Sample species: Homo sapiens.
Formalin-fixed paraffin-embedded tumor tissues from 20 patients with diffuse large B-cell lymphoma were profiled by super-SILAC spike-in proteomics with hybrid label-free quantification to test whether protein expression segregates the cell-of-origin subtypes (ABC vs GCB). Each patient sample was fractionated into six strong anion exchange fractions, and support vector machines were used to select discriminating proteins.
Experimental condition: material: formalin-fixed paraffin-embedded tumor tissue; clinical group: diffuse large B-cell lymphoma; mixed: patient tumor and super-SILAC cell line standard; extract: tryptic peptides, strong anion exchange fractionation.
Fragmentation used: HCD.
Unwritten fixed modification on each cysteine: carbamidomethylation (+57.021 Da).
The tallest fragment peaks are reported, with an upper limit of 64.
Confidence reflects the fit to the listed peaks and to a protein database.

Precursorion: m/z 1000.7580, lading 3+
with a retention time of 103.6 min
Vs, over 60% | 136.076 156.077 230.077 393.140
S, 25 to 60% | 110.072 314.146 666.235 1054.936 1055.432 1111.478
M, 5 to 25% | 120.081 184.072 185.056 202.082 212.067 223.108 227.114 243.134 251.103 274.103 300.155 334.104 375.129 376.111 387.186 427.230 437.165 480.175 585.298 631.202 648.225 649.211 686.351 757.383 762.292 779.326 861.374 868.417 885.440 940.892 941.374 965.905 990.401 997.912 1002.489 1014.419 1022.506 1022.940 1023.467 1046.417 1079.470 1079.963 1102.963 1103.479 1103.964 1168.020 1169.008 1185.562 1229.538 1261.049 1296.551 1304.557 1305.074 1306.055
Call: NDYSGEILNNCCVM[Oxidation]EYHQATGTLSAH
P(correct): 99%
Chemical formula: C123H186N36O46S3
Theoretical neutral mass: 2999.2484 Da
Precursor error: +1.3 ppm
Share of listed intensity explained: 84%
Bonds covered: 18 of 25
Measured neutral mass: 2999.252 Da
Stretches of unproven order: N1-D2, G5-E6, C11-E15, G21-T22
Identified fragments: y1 +H 156.077 | y2 +A 227.114 | y3 +S 314.146 | y4 +L 427.230 | y6 +GT 585.298 | y7 +T 686.351 | y8 +A 757.383 | y9 +Q 885.440 | y10 +H 1022.506 | y11 +Y 1185.562 | y16^2 940.892 | y17^2 +N 997.912 | y18^2 +N 1054.936 | y19^2 +L 1111.478 | y20^2 +I 1168.020 | y22^2 +GE 1261.049 | y23^2 +S 1304.557 | b2 +ND 230.077 | b3 +Y 393.140 | b4 +S 480.175 | b6 +GE 666.235 | b7 +I 779.326 | y9-17 868.417 | y18-64^2 1022.940 | y18-17^2 1046.417 | y19-64^2 1079.470 | y19-17^2 1102.963 | b2-18 212.067 | b3-18 375.129 | b3-17 376.111 | b6-18 648.225 | b6-17 649.211 | b7-17 762.292 | b10-17 1103.479 | a2 202.082 | YS-28 internal 223.108 | EI internal 243.134 | YS internal 251.103 | SGE internal 274.103 | GEI internal 300.155 | SGEI internal 387.186 | YSGE internal 437.165 | H immonium 110.072 | Y immonium 136.076 | y18^2 isotope 1055.432 | y19-64^2 isotope 1079.963